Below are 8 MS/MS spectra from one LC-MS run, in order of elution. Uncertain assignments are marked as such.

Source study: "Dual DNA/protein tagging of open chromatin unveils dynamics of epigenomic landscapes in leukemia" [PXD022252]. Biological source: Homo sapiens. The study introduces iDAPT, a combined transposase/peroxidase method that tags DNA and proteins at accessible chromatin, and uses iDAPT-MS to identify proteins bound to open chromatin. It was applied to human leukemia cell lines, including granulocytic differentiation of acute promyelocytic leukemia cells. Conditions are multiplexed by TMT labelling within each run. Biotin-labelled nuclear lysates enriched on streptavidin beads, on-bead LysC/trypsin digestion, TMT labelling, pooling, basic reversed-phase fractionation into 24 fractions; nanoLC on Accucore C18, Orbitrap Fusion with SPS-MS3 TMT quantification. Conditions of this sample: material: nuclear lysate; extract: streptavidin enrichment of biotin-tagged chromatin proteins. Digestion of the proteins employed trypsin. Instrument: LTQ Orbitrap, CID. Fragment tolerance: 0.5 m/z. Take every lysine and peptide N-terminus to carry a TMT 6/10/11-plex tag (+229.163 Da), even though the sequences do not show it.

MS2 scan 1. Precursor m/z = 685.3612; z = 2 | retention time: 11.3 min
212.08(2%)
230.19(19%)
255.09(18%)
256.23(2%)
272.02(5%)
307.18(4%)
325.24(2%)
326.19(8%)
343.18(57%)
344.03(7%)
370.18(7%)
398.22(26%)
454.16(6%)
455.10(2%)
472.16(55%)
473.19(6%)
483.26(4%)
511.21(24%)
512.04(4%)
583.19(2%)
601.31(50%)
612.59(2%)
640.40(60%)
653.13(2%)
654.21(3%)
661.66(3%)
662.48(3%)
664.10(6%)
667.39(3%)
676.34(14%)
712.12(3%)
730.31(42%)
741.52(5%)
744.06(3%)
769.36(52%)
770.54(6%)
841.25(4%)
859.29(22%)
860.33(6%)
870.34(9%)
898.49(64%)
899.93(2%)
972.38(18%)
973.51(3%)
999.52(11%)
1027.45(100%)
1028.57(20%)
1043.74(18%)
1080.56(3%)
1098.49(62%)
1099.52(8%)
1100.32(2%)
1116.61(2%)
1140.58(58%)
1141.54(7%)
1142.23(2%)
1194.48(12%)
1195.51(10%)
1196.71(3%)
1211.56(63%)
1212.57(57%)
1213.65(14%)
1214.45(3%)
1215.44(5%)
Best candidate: PALEEEEAPR
Confidence: 0.99
Mods: only the fixed ones
Cleavages seen: 7 of 9
Order taken from the database: P1-A2, P9-R10
Peak assignments:
ion	m/z
y2-NH3	255.09
y2	272.02
y3-H2O	325.24
y3-NH3	326.19
y3	343.18
a2	370.18
b2	398.22
y4-H2O	454.16
y4	472.16
y4+i	473.19
a3	483.26
b3	511.21
b3+i	512.04
y5-H2O	583.19
y5	601.31
b4	640.40
parent-H2O(2+)	676.34
y6	730.31
b5	769.36
b5+i	770.54
y7-H2O	841.25
y7	859.29
y7+i	860.33
a6	870.34
b6	898.49
y8	972.38
y8+i	973.51
a7	999.52
b7	1027.45
b7+i	1028.57
b8-H2O	1080.56
b8	1098.49
b8+i	1099.52

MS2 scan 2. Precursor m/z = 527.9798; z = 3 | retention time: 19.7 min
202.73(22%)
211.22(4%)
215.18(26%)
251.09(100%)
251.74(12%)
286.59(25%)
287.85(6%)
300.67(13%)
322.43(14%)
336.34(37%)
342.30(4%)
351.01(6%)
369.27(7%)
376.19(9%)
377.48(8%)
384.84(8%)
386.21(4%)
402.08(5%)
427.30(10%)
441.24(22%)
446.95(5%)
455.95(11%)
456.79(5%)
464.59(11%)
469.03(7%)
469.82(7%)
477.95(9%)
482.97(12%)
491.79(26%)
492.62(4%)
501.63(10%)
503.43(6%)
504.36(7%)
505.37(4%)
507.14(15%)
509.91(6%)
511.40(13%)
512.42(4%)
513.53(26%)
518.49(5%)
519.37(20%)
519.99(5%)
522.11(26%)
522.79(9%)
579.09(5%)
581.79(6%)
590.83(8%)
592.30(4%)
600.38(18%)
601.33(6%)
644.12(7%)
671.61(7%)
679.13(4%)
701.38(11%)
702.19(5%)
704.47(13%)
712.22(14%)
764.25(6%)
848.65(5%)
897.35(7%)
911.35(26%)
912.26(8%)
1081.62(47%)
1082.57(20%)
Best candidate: RN[+0.9840]AVPITPTLNR
Confidence: 0.98
Mods: deamidation on N2
Cleavages seen: 10 of 11
Order taken from the database: L10-N11
Peak assignments:
ion	m/z
b2(2+)	251.09
b3(2+)	286.59
y5(2+)	300.67
b4(2+)	336.34
b5(2+)	384.84
b1	386.21
y3	402.08
b6(2+)	441.24
b7-H2O(2+)	482.97
b7(2+)	491.79
y4	503.43
parent-H2O(3+)	522.11
b9(2+)	590.83
y5	600.38
y5+i	601.33
y6	701.38
y6+i	702.19
b11(2+)	704.47
y8	911.35
y8+i	912.26
y10	1081.62
y10+i	1082.57

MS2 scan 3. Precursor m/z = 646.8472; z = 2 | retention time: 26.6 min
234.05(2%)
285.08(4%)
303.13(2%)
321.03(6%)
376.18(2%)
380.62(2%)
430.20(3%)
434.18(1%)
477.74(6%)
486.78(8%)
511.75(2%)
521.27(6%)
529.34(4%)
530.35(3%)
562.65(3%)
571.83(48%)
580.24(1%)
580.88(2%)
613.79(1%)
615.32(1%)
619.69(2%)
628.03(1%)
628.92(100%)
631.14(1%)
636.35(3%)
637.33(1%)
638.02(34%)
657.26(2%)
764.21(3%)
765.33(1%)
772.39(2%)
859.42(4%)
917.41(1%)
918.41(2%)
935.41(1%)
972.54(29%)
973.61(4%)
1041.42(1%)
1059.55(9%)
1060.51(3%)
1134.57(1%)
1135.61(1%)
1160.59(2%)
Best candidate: SLVQDSLSTN
Confidence: 0.99
Mods: only the fixed ones
Cleavages seen: 8 of 9
Specificity: one end was not made by the enzyme
Order taken from the database: S1-L2
Peak assignments:
ion	m/z
y2	234.05
y3	321.03
b2	430.20
y4	434.18
y5	521.27
b3	529.34
y6	636.35
y6+i	637.33
parent-H2O(2+)	638.02
b4	657.26
y7	764.21
y7+i	765.33
b5	772.39
b6	859.42
b7	972.54
b7+i	973.61
b8	1059.55
b8+i	1060.51
b9	1160.59

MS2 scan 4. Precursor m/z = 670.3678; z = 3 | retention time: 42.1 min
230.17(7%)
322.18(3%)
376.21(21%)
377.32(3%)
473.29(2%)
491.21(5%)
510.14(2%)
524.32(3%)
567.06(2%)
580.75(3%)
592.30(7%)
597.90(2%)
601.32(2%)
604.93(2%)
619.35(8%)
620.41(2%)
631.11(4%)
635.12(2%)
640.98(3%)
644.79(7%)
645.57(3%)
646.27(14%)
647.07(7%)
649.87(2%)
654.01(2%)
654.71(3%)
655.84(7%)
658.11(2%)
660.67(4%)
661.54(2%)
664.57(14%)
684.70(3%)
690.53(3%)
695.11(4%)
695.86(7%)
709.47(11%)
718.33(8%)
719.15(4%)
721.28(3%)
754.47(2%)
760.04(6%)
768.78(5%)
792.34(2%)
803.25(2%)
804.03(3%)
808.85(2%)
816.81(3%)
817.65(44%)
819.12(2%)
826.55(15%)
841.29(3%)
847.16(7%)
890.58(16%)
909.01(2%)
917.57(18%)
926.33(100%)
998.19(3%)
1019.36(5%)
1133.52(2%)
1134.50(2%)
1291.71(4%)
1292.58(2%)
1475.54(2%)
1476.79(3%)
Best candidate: SSSQVPPILQETDK plus a sodium ion in place of a proton (+21.982 Da), site not determined
Confidence: 0.90
Peak assignments:
ion	m/z
y1	376.21
y1+i	377.32
y3	592.30
b4	619.35
b4+i	620.41
y9(2+)	646.27
parent-H2O(3+)	664.57
y10(2+)	695.86
b11(2+)	709.47
b5	718.33
b5+i	719.15
b13(2+)	817.65
y13(2+)	847.16
y9	1291.71
y9+i	1292.58

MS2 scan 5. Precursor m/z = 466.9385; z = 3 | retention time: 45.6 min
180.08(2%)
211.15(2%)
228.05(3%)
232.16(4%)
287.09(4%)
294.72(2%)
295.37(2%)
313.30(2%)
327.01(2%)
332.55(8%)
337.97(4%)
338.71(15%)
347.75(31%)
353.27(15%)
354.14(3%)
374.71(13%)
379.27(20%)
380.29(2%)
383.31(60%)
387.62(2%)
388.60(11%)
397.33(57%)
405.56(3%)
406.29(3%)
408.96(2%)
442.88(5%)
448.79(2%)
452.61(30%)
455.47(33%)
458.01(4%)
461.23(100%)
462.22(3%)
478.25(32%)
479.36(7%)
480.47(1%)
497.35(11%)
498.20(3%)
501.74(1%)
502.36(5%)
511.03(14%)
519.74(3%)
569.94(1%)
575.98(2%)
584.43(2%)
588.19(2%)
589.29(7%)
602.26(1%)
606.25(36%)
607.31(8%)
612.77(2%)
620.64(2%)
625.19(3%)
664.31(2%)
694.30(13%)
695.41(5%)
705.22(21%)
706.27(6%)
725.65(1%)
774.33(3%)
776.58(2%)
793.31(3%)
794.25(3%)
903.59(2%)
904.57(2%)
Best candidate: GPLQS[-18.0106]VQVFGR
Confidence: 0.90
Mods: dehydration on S5
Cleavages seen: 8 of 10
Order taken from the database: P2-L3, G10-R11
Peak assignments:
ion	m/z
y2	232.16
b1	287.09
b5-H2O(2+)	338.71
b5(2+)	347.75
y6(2+)	353.27
y3	379.27
y3+i	380.29
b6-H2O(2+) or b6-NH3(2+)	388.60
b6(2+)	397.33
y4	478.25
b3	497.35
b3+i	498.20
b8(2+)	511.03
b9(2+)	584.43
y5	606.25
b4	625.19
b5	694.30
b5+i	695.41
y6	705.22
y6+i	706.27
y7	774.33
b6	793.31

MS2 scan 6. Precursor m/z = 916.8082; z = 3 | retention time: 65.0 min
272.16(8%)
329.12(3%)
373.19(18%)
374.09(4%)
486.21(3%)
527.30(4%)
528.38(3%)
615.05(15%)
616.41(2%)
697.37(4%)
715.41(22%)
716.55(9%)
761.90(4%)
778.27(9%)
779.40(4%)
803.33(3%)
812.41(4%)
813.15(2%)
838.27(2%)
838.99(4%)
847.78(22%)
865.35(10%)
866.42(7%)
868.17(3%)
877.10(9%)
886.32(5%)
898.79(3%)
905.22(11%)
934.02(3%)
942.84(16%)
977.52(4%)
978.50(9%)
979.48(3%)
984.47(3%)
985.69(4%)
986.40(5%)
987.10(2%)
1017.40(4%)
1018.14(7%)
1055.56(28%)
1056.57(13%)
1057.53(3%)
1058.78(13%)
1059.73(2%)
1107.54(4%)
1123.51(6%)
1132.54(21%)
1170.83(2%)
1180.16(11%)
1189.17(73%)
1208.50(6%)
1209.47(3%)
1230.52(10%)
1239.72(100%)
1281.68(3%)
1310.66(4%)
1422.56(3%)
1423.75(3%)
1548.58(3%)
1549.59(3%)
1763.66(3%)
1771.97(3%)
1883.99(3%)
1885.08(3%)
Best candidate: ALLSTPN[+0.9840]GAPEGTTTEISYEITPR
Confidence: 0.95
Mods: deamidation on N7
Cleavages seen: 13 of 23
Order taken from the database: A1-L3, S4-T5, P6-G8, P10-E11, G12-T14, Y19-E20, P23-R24
Peak assignments:
ion	m/z
y2	272.16
y3	373.19
y3+i	374.09
y4	486.21
b3	527.30
b5	715.41
b5+i	716.55
b14-H2O(2+)	761.90
y6	778.27
y6+i	779.40
y15(2+)	847.78
y7	865.35
b16-H2O(2+)	877.10
b17(2+)	942.84
y8	978.50
y8+i	979.48
b8	984.47
y19(2+)	1017.40
b9	1055.56
b9+i	1056.57
b19-H2O(2+) or y20-H2O(2+)	1058.78
y9	1107.54
b20(2+)	1132.54
y10	1208.50
y10+i	1209.47
b22-H2O(2+) or b22-NH3(2+)	1230.52
b11	1281.68
b17	1883.99
b17+i	1885.08

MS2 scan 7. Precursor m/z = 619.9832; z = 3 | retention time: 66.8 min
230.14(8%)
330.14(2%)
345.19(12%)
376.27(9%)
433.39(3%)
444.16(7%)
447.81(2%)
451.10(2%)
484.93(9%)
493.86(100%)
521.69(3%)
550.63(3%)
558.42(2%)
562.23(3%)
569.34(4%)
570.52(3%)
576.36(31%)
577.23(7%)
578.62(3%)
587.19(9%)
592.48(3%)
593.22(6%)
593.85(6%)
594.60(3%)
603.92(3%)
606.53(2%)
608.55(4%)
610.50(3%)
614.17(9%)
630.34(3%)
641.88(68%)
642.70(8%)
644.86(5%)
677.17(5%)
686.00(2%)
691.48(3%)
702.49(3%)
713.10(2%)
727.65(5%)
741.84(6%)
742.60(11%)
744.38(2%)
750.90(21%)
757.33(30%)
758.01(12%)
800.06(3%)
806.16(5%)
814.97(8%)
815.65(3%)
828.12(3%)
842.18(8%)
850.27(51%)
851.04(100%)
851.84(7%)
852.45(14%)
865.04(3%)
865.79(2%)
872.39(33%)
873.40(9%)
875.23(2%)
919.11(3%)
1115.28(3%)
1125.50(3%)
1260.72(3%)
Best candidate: DVWLEWSDAEK and a sodium ion in place of a proton (+21.982 Da), position not fixed by the fragments
Confidence: 0.90
Peak assignments:
ion	m/z
b1	345.19
y1	376.27
b2	444.16
y6-H2O(2+)	484.93
y6(2+)	493.86
y3	576.36
y3+i	577.23
parent-H2O(3+)	614.17
b3	630.34
b8(2+)	641.88
b10(2+)	741.84
y10(2+)	757.33
b5	872.39
b5+i	873.40

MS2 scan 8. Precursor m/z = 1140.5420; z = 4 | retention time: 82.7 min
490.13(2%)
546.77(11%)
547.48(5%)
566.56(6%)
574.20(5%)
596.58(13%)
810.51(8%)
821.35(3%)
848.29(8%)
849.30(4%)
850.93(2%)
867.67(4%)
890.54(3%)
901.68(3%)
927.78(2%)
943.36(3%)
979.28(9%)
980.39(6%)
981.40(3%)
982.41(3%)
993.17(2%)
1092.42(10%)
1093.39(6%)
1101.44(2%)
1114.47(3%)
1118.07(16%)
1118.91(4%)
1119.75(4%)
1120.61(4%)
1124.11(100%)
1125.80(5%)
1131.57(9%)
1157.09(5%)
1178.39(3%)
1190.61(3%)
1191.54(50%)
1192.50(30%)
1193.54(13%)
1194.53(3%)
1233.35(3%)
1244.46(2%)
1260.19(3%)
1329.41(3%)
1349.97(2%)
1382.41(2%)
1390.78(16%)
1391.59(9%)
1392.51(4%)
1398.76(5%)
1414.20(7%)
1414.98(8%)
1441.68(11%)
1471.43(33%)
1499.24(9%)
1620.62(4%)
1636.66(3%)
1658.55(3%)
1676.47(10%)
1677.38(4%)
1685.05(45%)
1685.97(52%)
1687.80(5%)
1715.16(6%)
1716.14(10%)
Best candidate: SESGEEMLVPFQDTPVEVEQNTELPDYLPEDESPTK with a sodium ion in place of a proton (+21.982 Da) (unlocalised)
Confidence: 0.40
Runners-up: other (prob. 0.60)
Peak assignments:
ion	m/z
b8(2+)	546.77
y3	574.20
y12(2+)	810.51
b6	848.29
b6+i	849.30
b7	979.28
b7+i	980.39
b8	1092.42
b8+i	1093.39
y8-NH3	1114.47
y8	1131.57
b9	1191.54
b9+i	1192.50
y9	1244.46
y22(2+)	1390.78
b23(2+)	1414.20
y23(2+)	1441.68
y27-NH3(2+)	1676.47
y27(2+)	1685.05